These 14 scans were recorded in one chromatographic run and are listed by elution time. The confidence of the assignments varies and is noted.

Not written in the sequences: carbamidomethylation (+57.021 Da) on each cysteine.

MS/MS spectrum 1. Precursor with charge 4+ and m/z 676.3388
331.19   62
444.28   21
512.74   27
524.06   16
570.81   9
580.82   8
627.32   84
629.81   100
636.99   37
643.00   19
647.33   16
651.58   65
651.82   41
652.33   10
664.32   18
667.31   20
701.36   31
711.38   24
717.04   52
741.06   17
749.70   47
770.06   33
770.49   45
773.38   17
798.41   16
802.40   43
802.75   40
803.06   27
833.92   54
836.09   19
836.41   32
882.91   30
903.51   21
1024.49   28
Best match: VPTSAPSLGKPNKS[+79.9663]PHSS[+79.9663]PTKLPSK (0.70); else VPTSAPSLGKPNKS[+79.9663]PHS[+79.9663]SPTKLPSK (0.15); else something unlisted (0.15)
Peak annotations (best match): y3 = 331.19, y4 = 444.28, y11-H3PO4 2+ = 580.82, y11 2+ = 629.81, y12-H3PO4 2+ = 664.32, y20 3+ = 749.70, y7 = 770.49, y21 3+ = 773.38, y22 3+ = 802.40, y15-H3PO4 2+ = 833.92, y23 3+ = 836.09, y15 2+ = 882.91, y9 = 1024.49

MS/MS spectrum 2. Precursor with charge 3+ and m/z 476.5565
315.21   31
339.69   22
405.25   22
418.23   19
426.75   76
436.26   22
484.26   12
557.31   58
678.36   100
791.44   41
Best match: SEGS[+79.9663]PVLPHEPAK (0.90)
Peak annotations: y3 = 315.21, y6 2+ = 339.69, y11-H3PO4 2+ = 557.31, y6 = 678.36, y7 = 791.44

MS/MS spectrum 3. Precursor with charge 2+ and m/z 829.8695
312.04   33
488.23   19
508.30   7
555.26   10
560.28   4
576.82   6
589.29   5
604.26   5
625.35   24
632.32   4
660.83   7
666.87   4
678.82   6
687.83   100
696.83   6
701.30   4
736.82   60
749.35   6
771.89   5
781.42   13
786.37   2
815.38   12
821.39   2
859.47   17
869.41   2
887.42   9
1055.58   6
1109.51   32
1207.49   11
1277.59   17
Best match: VSPPAPGS[+79.9663]APETPEDK (0.90)
Peak annotations: y4 = 488.23, y11-H3PO4 2+ = 555.26, y5 = 589.29, y11 2+ = 604.26, y14-H3PO4 2+ = 687.83, y6-NH3 = 701.30, y14 2+ = 736.82, y7 = 815.38, y11-H3PO4 = 1109.51, y11 = 1207.49, y13-H3PO4 = 1277.59

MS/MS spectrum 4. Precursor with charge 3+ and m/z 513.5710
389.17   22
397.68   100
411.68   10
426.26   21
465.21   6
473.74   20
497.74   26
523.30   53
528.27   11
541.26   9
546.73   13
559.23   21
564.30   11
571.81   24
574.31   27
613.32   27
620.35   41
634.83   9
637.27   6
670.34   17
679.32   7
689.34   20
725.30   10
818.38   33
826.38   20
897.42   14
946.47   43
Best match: TNT[+79.9663]PVKEDWNVR (0.99)
Peak annotations: y7 2+ = 473.74, y9 2+ = 571.81, y4 = 574.31, y10-H3PO4 2+ = 613.32, y11-H3PO4 2+ = 670.34, y5 = 689.34, y6 = 818.38, y7 = 946.47

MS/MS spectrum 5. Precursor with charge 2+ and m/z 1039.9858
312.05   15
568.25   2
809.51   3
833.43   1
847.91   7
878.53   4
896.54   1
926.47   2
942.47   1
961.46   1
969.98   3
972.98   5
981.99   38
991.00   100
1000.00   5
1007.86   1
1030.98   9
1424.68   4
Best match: EWNGVVSESDS[+79.9663]PVKRPGR (0.25); else EWNGVVSES[+79.9663]DSPVKRPGR (0.20); else EWNGVVS[+79.9663]ESDSPVKRPGR (0.15); else something unlisted (0.40)
Peak annotations (best match): b5-H2O = 568.25, y7 = 809.51, y16-H3PO4 2+ = 833.43, y8-H3PO4 = 878.53, y17-H3PO4 2+ = 926.47, parent-H3PO4 2+ = 991.00, parent-H2O 2+ = 1030.98

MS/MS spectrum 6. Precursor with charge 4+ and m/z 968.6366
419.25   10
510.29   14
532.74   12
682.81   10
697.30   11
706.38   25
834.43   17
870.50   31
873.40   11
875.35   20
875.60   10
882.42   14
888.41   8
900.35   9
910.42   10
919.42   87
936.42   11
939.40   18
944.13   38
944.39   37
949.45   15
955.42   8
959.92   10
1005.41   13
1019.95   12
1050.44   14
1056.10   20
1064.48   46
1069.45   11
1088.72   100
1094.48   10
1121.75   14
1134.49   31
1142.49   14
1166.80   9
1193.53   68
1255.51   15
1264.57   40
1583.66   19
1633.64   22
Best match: FKPHPSNMMS[+79.9663]KLSS[+79.9663]EDEEEDEAEDDQSEASGKK (0.20); else FKPHPSNMMS[+79.9663]KLS[+79.9663]SEDEEEDEAEDDQSEASGKK (0.20); else FKPHPSNMMSKLS[+79.9663]S[+79.9663]EDEEEDEAEDDQSEASGKK (0.15); else FKPHPS[+79.9663]NMMSKLSS[+79.9663]EDEEEDEAEDDQSEASGKK (0.15); else something unlisted (0.30)
Peak annotations (best match): y4 = 419.25, b4 = 510.29, y10 2+ = 532.74, y13 2+ = 697.30, y7 = 706.38, y8 = 834.43, y16-NH3 2+ = 875.35, parent-H3PO4 4+ = 944.13, parent-H3PO4 4+ M+1 = 944.39, y9 = 949.45, y10 = 1064.48, y11 = 1193.53, b21-H3PO4 2+ = 1255.51, y12 = 1264.57

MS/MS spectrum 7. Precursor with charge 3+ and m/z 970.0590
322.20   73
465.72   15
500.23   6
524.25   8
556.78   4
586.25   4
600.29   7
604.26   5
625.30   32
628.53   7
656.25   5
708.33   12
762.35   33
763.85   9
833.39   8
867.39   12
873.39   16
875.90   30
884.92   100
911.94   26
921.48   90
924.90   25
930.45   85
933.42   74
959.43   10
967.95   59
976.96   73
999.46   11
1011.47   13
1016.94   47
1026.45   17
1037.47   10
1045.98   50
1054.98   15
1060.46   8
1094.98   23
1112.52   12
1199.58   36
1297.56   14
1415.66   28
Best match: VDSSTNSS[+79.9663]PSPQQSESLS[+79.9663]PAHTSDFR (0.55); else VDSSTNSSPS[+79.9663]PQQSESLS[+79.9663]PAHTSDFR (0.40)
Peak annotations (best match): y8 2+ = 465.72, y9-H3PO4 2+ = 500.23, y4 = 524.25, y10-H3PO4 2+ = 556.78, b6-H2O = 586.25, y11-H3PO4 2+ = 600.29, b6 = 604.26, y5 = 625.30, y13-H3PO4 2+ = 708.33, y6 = 762.35, y7 = 833.39, y16-H3PO4 2+ = 884.92, y16-H2O 2+ = 924.90, y8 = 930.45, y18-H3PO4 2+ = 976.96, y9-H3PO4 = 999.46, y18-H2O 2+ = 1016.94, y19-H3PO4 2+ = 1060.46, y11-H3PO4 = 1199.58, y11 = 1297.56, y13-H3PO4 = 1415.66

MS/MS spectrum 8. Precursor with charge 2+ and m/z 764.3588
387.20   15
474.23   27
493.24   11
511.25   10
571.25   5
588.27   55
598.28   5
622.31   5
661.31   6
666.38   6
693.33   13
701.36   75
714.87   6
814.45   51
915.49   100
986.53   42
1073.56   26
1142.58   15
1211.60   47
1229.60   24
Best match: LSSS[+79.9663]SATLLNSPDR (0.60); else LSS[+79.9663]SSATLLNSPDR (0.25); else LS[+79.9663]SSSATLLNSPDR (0.10)
Peak annotations (best match): y3 = 387.20, y4 = 474.23, y5-NH3 = 571.25, y5 = 588.27, y6 = 701.36, y7 = 814.45, y8 = 915.49, y9 = 986.53, y10 = 1073.56, y11-H3PO4 = 1142.58

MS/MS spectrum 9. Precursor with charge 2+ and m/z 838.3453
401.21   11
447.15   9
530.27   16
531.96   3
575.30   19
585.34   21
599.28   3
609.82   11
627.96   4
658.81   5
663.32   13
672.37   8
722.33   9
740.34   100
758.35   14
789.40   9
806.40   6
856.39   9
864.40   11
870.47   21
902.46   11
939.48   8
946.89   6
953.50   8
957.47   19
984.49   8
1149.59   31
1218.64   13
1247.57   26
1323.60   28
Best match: TCPS[+79.9663]LS[+79.9663]PTSPLNNK (0.70); else T[+79.9663]CPSLS[+79.9663]PTSPLNNK (0.20)
Peak annotations (best match): y5 = 585.34, y12-H3PO4 2+ = 658.81, y6 = 672.37, y8 = 870.47, y9-H3PO4 = 939.48

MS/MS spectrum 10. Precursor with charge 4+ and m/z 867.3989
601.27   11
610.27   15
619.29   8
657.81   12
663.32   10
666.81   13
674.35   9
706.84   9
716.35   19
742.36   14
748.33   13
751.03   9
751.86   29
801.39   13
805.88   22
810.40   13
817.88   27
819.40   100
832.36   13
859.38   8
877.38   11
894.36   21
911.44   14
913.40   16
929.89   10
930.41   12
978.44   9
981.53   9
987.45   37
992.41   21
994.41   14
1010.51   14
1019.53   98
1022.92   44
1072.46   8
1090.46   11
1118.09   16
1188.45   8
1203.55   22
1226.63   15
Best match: S[+79.9663]HSLSRPGPTEGDAEGEAEGPVGSTLGSYATLTR (0.25); else SHSLS[+79.9663]RPGPTEGDAEGEAEGPVGSTLGSYATLTR (0.15); else SHS[+79.9663]LSRPGPTEGDAEGEAEGPVGSTLGSYATLTR (0.10); else SHSLSRPGPT[+79.9663]EGDAEGEAEGPVGSTLGSYATLTR (0.10); else something unlisted (0.40)
Peak annotations (best match): b17 2+ = 894.36, b18 2+ = 929.89, y9 = 981.53, b19 2+ = 994.41, b20 2+ = 1022.92, y12 = 1226.63

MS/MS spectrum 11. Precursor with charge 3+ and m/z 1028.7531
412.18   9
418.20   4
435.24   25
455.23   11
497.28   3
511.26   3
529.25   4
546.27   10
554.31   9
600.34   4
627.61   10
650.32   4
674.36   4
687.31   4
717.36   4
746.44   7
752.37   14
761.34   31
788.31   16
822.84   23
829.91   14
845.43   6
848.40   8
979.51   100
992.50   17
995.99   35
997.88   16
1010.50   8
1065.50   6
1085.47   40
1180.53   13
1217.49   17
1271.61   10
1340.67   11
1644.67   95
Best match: FGIHVYQFPECDS[+79.9663]DEDEDFKQQDR (0.90)
Peak annotations: y3 = 418.20, b4 = 455.23, y4 = 546.27, b5 = 554.31, y5 = 674.36, b6 = 717.36, b7 = 845.43, b8 = 992.50, y16-H3PO4 2+ = 997.88, y8 = 1065.50, y9 = 1180.53

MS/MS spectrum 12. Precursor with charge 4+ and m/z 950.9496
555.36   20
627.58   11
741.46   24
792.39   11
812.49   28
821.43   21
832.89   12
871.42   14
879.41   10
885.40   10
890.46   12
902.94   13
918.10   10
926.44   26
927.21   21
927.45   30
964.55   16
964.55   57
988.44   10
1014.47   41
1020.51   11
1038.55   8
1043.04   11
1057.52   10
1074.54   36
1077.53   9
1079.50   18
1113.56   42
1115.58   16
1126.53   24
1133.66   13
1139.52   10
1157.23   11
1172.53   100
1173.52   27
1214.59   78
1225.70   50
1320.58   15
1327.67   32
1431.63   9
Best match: HVGDLGNVTADKDGVADVS[+79.9663]IEDSVISLSGDHCIIGR (0.30); else HVGDLGNVTADKDGVADVSIEDS[+79.9663]VISLSGDHCIIGR (0.25); else something unlisted (0.45)
Peak annotations (best match): b8 = 792.39, b17 2+ = 832.89, y16 2+ = 879.41, parent-H3PO4 4+ = 926.44, y8 = 927.45, y9 = 1014.47, y20-H3PO4 2+ = 1077.53, b11 = 1079.50, y20 2+ = 1126.53, y11 = 1214.59, y12 = 1327.67

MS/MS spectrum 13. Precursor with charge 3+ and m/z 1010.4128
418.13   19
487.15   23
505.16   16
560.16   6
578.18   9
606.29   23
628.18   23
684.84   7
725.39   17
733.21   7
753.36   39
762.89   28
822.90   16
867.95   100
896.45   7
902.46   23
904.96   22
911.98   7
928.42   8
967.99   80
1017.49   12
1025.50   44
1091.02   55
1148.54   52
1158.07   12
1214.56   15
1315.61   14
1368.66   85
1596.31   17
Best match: [+42.0106]-MEDSMDMDMS[+79.9663]PLRPQNYLFGCELK (0.99)
Peak annotations: b3 = 418.13, b4-H2O = 487.15, b4 = 505.16, y5 = 606.29, y11 2+ = 684.84, b6-H2O = 733.21, y6 = 753.36, y12 2+ = 762.89, y14 2+ = 867.95, y15-H3PO4 2+ = 902.46, y16-H3PO4 2+ = 967.99, y17-H3PO4 2+ = 1025.50, y18-H3PO4 2+ = 1091.02, y19-H3PO4 2+ = 1148.54, y11 = 1368.66

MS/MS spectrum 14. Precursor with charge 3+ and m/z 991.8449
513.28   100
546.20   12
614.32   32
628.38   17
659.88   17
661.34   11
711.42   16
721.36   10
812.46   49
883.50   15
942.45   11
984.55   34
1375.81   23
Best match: VGSAADIPINISETDLS[+79.9663]LLTATVVPPSGR (0.45); else VGSAADIPINIS[+79.9663]ETDLSLLTATVVPPSGR (0.10); else VGSAADIPINISET[+79.9663]DLSLLTATVVPPSGR (0.05); else something unlisted (0.40)
Peak annotations (best match): y5 = 513.28, b7 = 614.32, y7 = 711.42, y8 = 812.46, y9 = 883.50, y10 = 984.55

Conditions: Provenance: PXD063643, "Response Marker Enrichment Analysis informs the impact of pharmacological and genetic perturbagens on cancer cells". organism=Homo sapiens. This study builds and validates an enrichment method, Response Marker Enrichment Analysis, for inferring the effects of drugs on cancer cells from proteomics data. In this phosphoproteomics set, three acute myeloid leukaemia cell lines (P31/FUJ, MV4-11, HL-60) were treated with cytarabine for 2, 6 or 24 hours or left as controls, in triplicate, to build compound activity marker signatures. Recorded for this sample: strain: P31/FUJ; material: acute myeloid leukaemia cell line cells; health: acute myeloid leukaemia; treatment: cytarabine; dose: 2 µM; time: 2 h; extract: phosphopeptide enrichment (TiO2). Peptides were produced with trypsin as the protease. For these measurements the instrument was Q Exactive.